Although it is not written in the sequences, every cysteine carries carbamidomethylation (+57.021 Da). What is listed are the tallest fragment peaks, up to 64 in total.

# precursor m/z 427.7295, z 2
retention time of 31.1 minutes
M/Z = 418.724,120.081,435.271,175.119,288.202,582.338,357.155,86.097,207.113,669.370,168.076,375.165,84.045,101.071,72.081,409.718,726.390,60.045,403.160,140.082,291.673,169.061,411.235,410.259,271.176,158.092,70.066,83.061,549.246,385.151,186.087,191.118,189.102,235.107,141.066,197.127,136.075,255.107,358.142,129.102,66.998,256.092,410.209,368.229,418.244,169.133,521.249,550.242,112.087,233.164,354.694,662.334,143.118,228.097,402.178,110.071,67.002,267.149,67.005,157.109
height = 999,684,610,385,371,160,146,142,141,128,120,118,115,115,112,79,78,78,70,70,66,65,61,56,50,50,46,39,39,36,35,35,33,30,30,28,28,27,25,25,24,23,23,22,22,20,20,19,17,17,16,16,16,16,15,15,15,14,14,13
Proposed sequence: QGSFFLR 0.99
Mods: none | Molecular formula: C40H59N11O10 | Calculated mass: 853.4446 Da | Error: -0.2 ppm | Intensity explained: 80% | Bond coverage: 6 of 6 | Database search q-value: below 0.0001 | Observed mass: 853.444 Da | Order taken from the database: none
Matched peaks: 60.045 -> immonium S, 84.045 -> immonium Q-NH3, 86.097 -> immonium L/I, 101.071 -> a1+, 112.087 -> immonium R-NH3, 120.081 -> immonium F, 157.109 -> y1-H2O+, 158.092 -> a2+, 168.076 -> b2-H2O+, 169.061 -> b2-NH3+, 175.119 -> y1+, 186.087 -> b2+, 207.113 -> internal-SF-CO, 235.107 -> internal-SF, 255.107 -> b3-H2O+, 256.092 -> b3-NH3+, 271.176 -> y2-NH3+, 288.202 -> y2+, 291.673 -> y4++, 354.694 -> y6-H2O++, 402.178 -> b4-H2O+, 403.160 -> b4-NH3+, 418.244 -> y3-NH3+, 418.724 -> parent-H2O++, 435.271 -> y3+, 549.246 -> b5-H2O+, 582.338 -> y4+, 662.334 -> b6-H2O+, 669.370 -> y5+, 726.390 -> y6+

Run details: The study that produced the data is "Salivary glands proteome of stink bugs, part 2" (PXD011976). Taxonomy: Nezara viridula. Recorded for this sample: material: salivary glands; sex and stage: mature female; extract: soluble protein extract, trypsin digest. Protease used: trypsin. The instrument was Q Exactive Plus.